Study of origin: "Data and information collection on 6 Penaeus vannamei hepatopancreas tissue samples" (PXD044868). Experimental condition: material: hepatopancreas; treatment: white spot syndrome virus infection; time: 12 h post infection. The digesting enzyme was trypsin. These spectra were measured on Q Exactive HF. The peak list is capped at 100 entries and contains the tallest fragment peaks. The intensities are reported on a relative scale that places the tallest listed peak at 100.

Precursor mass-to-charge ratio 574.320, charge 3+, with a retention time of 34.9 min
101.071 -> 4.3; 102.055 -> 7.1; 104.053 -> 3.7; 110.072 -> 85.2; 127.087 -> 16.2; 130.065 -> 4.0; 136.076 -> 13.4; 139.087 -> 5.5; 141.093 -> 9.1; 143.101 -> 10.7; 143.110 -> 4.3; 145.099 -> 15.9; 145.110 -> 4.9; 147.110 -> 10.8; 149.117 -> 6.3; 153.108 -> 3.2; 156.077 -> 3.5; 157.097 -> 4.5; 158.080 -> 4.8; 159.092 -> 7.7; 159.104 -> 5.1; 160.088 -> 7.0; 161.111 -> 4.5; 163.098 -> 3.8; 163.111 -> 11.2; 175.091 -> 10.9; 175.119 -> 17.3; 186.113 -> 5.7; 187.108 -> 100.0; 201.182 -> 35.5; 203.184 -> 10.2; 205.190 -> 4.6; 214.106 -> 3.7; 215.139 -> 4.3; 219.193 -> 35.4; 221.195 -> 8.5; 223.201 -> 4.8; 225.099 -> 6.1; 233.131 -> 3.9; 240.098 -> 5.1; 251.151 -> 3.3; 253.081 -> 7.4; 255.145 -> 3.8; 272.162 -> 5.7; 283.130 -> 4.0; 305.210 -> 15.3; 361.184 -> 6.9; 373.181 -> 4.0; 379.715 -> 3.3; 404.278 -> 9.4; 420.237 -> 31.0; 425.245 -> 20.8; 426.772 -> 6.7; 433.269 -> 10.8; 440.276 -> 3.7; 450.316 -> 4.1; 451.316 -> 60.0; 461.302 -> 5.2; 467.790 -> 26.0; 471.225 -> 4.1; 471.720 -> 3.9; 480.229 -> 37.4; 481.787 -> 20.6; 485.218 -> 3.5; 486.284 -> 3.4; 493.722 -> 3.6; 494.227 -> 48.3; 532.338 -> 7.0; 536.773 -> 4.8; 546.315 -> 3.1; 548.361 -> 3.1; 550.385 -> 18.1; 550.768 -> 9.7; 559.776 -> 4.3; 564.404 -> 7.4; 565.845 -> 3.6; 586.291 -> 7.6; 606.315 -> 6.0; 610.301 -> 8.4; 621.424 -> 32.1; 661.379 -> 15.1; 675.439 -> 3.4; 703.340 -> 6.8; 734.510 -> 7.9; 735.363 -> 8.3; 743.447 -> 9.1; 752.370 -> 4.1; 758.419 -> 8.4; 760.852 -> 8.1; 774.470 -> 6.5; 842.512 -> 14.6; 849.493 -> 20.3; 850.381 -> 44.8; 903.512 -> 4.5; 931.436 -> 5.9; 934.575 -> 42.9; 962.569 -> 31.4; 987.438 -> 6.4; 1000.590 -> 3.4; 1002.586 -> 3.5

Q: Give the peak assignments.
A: y1 +K(+304.21) at 451.316 | y2 +V at 550.385 | y3 +A at 621.424 | y4 +L at 734.510 | b1 +(+304.21)-D at 420.237 | b2 +W at 606.315 | b3 +E at 735.363 | b4 +D at 850.381 | b5 +H at 987.438 | b5 2+ at 494.227 | b6 2+ +L at 550.768 | b7 2+ +A at 586.291 | b5-H2O 2+ at 485.218 | imm(E) at 102.055 | imm(H) at 110.072 | imm(W) at 159.092 | intact tag at 305.210

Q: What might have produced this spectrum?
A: (+304.21)-DWEDHLAVK(+304.21) (confident, 99%)